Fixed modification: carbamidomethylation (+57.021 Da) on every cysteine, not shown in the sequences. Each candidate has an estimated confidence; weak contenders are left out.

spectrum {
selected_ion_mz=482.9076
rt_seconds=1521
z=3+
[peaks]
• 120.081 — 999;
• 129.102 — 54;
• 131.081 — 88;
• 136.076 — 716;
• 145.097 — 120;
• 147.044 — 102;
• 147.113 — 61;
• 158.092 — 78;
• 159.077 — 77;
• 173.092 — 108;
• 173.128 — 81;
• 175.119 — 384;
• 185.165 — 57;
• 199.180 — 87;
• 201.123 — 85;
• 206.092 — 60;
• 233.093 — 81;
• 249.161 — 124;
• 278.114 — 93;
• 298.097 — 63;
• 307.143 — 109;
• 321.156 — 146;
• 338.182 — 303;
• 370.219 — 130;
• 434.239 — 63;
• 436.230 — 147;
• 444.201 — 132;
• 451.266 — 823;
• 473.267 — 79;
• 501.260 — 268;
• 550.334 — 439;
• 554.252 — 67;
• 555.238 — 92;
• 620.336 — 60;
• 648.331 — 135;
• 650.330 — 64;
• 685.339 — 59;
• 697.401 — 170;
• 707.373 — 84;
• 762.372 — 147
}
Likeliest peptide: [Carbamyl]-RLGMFNIQHCK [0.85]; else anything else [0.15]
Backbone bonds with an ion: 7 of 10; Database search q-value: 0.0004; Source protein: Alpha-1-antitrypsin (SERPINA1, P01009); Position in protein: 247-257; Order not fixed by the main ion series: R1-G3, I7-Q8
Peak labels: imm F at 120.081, y1-H2O at 129.102, y1 at 147.113, y2 at 307.143, b3 at 370.219, y3 at 444.201, a4 at 473.267, b4 at 501.260, y4-H2O at 554.252, y4-NH3 at 555.238, a5 at 620.336, b5 at 648.331, y5 at 685.339, b6 at 762.372

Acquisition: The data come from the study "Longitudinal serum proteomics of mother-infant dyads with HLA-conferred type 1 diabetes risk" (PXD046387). The material is from Homo sapiens. Sample details: material: serum; clinical group: HLA-conferred type 1 diabetes risk; time: time of delivery. Peptides were produced with trypsin as the protease. Tandem mass spectra were obtained on Q Exactive HF by means of HCD fragmentation.